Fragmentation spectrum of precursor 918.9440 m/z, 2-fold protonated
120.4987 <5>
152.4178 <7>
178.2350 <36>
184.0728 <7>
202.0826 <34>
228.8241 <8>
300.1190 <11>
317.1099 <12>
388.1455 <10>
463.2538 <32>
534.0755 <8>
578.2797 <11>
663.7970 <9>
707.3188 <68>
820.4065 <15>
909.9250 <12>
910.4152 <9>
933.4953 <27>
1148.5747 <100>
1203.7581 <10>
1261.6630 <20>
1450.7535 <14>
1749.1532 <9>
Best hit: NSDASTLSQLIEDTGSAK (99%)
Modified residues: none
Molecular formula: C74H125N21O33
Precursor mass error: -0.8 ppm
Intensity explained: 75%
Bonds covered: 10 of 17
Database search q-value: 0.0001
Taxon: Trichoplusia ni
Observed mass: 1835.873 Da
Order not fixed by the main ion series: N1-S2, S5-T6, S8-Q9, T14-K18
Identified fragments: 184.0728: b2-H2O; 202.0826: b2; 317.1099: b3; 388.1455: b4; 463.2538: y5; 578.2797: y6; 707.3188: y7; 820.4065: y8; 909.9250: parent-H2O++; 910.4152: parent-NH3++; 933.4953: y9; 1148.5747: y11; 1261.6630: y12

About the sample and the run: Organisms in this study: Spodoptera frugiperda and Trichoplusia ni. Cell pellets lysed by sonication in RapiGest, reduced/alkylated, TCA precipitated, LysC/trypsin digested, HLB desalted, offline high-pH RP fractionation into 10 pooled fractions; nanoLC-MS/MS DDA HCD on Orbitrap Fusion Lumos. Experimental condition: strain: High Five; material: cells; extract: tryptic peptides, high pH reversed-phase prefractionated; method: MaxQuant Andromeda peak list, HCD FTMS. Protein digestion was performed with trypsin. Fragments with a clear isotope pattern were recalculated as singly charged ions.